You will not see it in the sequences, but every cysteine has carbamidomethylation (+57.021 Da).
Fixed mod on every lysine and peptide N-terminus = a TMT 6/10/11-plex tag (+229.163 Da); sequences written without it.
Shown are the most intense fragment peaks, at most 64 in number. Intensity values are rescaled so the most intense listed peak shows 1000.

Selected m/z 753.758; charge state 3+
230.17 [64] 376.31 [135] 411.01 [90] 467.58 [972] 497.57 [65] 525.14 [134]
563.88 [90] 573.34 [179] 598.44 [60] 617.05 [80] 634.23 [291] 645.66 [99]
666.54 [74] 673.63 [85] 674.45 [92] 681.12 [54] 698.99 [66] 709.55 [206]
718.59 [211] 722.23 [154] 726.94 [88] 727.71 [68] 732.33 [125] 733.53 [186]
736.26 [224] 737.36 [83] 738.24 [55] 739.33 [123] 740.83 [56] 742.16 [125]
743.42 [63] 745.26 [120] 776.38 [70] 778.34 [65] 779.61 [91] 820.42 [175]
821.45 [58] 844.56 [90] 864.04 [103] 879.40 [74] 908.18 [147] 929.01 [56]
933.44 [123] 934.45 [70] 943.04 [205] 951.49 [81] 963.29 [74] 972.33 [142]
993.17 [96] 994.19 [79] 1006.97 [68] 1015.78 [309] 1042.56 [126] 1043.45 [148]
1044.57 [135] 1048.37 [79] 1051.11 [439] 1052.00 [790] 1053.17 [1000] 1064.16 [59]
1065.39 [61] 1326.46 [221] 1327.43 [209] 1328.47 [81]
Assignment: SQGAYQEAFDISKK
Chance of being right: 0.99
Explained intensity: 34% | Source protein: 14-3-3 protein theta (YWHAQ, P27348) | Position in protein: 145-158 | Species: Homo sapiens | Observed mass: 2258.252 Da | Peptide ends: one end was not made by the enzyme | Stretches of unproven order: Q6-E7, F9-D10
Labelled peaks: 376.31: y1, 411.01: y3++, 467.58: y4++, 573.34: b4, 598.44: y6++, 634.23: y7++, 733.53: y2, 736.26: b5, 737.36: b5 isotope, 820.42: y3, 821.45: y3 isotope, 879.40: y11++, 908.18: y12++, 933.44: y4 or b13-H2O++, 972.33: y13++, 1326.46: b10, 1327.43: b10 isotope

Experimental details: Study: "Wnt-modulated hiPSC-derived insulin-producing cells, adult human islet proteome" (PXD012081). Species sampled: Homo sapiens. Peptides were produced with trypsin as the protease. Fragmentation: CID; instrument: Orbitrap Fusion. Fragment m/z values are accurate only to about 0.5.